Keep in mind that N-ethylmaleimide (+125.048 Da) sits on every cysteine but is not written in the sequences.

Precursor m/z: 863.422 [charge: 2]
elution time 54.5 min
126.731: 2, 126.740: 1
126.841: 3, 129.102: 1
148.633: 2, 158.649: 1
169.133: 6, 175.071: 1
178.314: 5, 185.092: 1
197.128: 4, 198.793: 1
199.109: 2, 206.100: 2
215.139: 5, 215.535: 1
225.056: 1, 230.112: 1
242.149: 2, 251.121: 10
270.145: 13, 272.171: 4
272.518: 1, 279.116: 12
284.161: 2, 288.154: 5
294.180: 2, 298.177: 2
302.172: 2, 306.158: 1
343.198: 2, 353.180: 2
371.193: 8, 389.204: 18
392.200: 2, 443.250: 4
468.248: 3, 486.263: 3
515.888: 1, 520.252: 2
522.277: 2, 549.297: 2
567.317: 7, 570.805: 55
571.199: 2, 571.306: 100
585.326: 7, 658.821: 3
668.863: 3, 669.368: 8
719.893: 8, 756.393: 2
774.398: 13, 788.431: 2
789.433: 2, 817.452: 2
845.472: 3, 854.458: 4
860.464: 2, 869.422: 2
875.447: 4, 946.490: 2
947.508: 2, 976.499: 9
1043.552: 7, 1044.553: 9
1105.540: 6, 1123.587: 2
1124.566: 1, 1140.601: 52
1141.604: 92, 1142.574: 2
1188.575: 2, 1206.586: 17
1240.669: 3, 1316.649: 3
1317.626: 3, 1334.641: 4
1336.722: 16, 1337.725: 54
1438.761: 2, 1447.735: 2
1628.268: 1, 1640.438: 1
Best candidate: MFIQTETTPNTDSLK [0.90]
Modifications: none
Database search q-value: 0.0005
Observed mass: 1724.829 Da
Residues whose order the peaks leave open: M1-F2, P9-K15
Peak identities:
- y1-H2O, 129.102
- a2, 251.121
- b2, 279.116
- b3, 392.200
- y12-H2O++, 658.821
- y7-H2O, 756.393
- y7, 774.398
- y8, 875.447
- y9, 976.499
- y10, 1105.540
- y11-H2O, 1188.575
- y11, 1206.586
- y12-NH3, 1317.626
- y12, 1334.641
- y13, 1447.735

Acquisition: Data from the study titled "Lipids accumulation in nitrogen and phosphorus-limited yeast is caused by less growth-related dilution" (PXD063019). The study covers Yarrowia lipolytica and Rhodotorula toruloides. Conditions of this sample: strain: IFO0880; material: cells; method: label-free data-dependent acquisition, Orbitrap Fusion Lumos. The enzyme used for digestion was trypsin. The fragments were produced by HCD.